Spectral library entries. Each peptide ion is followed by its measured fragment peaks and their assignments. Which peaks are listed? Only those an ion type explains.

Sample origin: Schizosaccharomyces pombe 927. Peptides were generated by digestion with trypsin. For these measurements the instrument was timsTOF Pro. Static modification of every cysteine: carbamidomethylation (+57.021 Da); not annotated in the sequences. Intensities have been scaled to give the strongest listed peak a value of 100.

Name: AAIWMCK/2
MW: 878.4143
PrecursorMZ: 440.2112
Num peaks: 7
289.133 21 y(2)-H2O
307.141 82 y(2)
371.208 15 internal-AIW
438.185 37 y(3)
606.254 25 y(4)-H2O
624.267 100 y(4)
737.355 26 y(5)
Match confidence: 99%

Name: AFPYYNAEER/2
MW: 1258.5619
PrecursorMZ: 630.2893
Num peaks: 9
416.176 8 y(3)-NH3
478.194 9 internal-YNAE
504.243 21 y(4)
538.232 17 internal-PYYN
601.261 11 y(5)-NH3
618.281 36 y(5)
781.347 73 y(6)
944.410 41 y(7)
1041.462 100 y(8)
Match confidence: 99%